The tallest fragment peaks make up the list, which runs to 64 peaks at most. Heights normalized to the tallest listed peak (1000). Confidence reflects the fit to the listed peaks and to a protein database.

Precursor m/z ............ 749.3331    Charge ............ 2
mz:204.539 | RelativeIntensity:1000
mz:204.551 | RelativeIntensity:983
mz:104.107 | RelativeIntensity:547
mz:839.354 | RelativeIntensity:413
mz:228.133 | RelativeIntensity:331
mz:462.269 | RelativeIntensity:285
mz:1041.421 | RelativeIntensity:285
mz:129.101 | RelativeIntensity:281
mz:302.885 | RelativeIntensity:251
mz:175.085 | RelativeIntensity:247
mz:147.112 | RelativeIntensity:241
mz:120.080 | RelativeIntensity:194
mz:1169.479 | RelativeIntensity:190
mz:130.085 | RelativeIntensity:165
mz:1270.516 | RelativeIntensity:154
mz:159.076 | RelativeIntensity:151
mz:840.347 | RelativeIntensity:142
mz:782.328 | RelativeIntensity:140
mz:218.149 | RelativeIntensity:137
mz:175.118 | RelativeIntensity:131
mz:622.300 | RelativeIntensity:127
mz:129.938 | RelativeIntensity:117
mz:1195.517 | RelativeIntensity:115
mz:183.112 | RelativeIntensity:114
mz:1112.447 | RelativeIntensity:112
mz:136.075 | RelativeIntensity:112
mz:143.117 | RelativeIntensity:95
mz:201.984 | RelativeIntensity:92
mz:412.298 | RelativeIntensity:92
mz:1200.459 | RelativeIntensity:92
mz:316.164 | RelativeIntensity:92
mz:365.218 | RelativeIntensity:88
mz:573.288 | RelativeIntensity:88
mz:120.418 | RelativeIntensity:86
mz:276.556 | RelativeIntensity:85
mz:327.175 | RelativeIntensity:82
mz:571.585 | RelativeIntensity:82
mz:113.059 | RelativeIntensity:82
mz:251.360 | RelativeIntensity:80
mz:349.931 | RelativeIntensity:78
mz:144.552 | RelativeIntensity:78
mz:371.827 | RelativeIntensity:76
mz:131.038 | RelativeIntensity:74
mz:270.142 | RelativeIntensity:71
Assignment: LNTGAW[Oxidation]GC[Carbamidomethyl]C[Carbamidomethyl]PFAK
P(correct): 90%
Theoretical neutral mass: 1496.6541 Da; Mass error: -1.6 ppm; Share of listed intensity explained: 37%; Observed mass: 1496.652 Da
Peaks accounted for: 120.08 F immonium, 129.10 y1-H2O, 130.09 y1-NH3, 147.11 y1, 218.15 y2, 228.13 b2, 316.16 internal PFA, 365.22 y3, 462.27 y4, 622.30 y5, 782.33 y6, 839.35 y7, 1041.42 y8, 1169.48 y10, 1270.52 y11

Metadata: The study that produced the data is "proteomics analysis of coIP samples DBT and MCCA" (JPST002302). Sample origin: Mus musculus. Sample details: genotype: wild type; treatment: anti-DBT antibody pull-down. Digestion of the proteins employed trypsin. The peptide ions were fragmented by HCD; the mass spectrometer was Q Exactive.